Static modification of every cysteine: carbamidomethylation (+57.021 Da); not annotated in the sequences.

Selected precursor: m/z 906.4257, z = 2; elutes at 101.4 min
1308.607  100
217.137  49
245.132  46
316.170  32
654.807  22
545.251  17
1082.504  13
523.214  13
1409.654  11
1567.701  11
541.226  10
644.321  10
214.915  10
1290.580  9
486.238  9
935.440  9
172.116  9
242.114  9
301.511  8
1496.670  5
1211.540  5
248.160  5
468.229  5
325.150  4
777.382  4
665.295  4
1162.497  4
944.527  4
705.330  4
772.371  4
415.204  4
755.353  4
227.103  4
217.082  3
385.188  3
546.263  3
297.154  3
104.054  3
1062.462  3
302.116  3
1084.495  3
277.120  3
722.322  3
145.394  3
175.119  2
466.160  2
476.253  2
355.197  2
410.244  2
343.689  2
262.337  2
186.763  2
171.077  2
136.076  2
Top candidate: MLASTPEFYQVCHTK
Probability correct: 0.99
Modified residues: only the fixed ones
Elemental formula: C80H122N20O24S2
Calculated monoisotopic mass: 1810.8382 Da
Error: -0.8 ppm
Bonds covered: 11 of 14
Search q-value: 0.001
Measured neutral mass: 1810.837 Da
Order not fixed by the main ion series: M1-L2, C12-H13, T14-K15
Identified fragments: imm M (104.054); imm Y (136.076); a2 (217.137); int(PE) (227.103); b2 (245.132); y2 (248.160); int(EF) (277.120); b3 (316.170); b4-H2O (385.188); y7++ (468.229); b5-H2O (486.238); y4 (545.251); y5 (644.321); y10++ (654.807); int(PEFYQ) (665.295); y11++ (705.330); y6-NH3 (755.353); y6 (772.371); y7 (935.440); y8 (1082.504); y9 (1211.540); y10-H2O (1290.580); y10 (1308.607); y11 (1409.654); y12 (1496.670)

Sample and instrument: The sample: organism: Gallus gallus; fraction: high-pH fraction 7. The digesting enzyme was trypsin. Mass spectrometer: Q Exactive. Fragmentation method: HCD.